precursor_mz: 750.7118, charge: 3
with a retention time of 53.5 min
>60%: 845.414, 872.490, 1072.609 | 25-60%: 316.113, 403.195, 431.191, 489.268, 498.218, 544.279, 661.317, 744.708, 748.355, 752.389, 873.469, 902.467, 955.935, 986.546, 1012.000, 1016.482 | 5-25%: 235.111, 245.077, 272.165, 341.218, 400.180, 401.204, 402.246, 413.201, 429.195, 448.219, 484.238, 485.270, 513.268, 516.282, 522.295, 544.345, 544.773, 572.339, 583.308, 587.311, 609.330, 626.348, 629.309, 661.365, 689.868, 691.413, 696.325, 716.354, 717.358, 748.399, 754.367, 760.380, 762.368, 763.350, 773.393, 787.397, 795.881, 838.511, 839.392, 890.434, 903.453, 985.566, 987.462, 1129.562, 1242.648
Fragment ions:
* 522.30 = y4
* 773.39 = y6 +NH
* 1016.48 = y8 +NE
* 1129.56 = y9 +L
* 1242.65 = y10 +L
* 795.88 = y13^2 +TSC[Carbamidomethyl]
* 845.41 = y14^2 +V
* 1012.00 = y17^2 +GYI
* 448.22 = b4
* 431.19 = b4-NH3
* 544.28 = b5-NH3
* 987.46 = b17-NH3^2
* 744.71 = precursor-H2O^3
* 341.22 = internal LLN
Best candidate: QVGYIVTSC[Carbamidomethyl]LLNENHDFLK
Conf.: almost certain, 99%
Modifications: carbamidomethylation on C9 | Molecular formula: C100H156N26O31S | Calculated mass: 2249.1151 Da | Mass error: -0.7 ppm | Neutral mass: 2249.114 Da | Order taken from the database: Q1-V2, G3-Y4, T7-C9, N12-E13, N14-H15, D16-K19
Probably co-isolated: GDINILLVGDPGTSK, 2+, precursor 749.91. Ions: b4 400.18, y5 489.27, b5 513.27, b6 626.35, y7 661.32, y8 760.38, y9 873.47, y10 986.55

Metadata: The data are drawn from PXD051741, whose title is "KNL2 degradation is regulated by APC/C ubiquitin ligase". The origin of the sample is Arabidopsis thaliana. Experimental condition: extract: IgG bead affinity purification, in-gel tryptic digest. Proteolytic enzyme: trypsin. Analysis was carried out on maXis.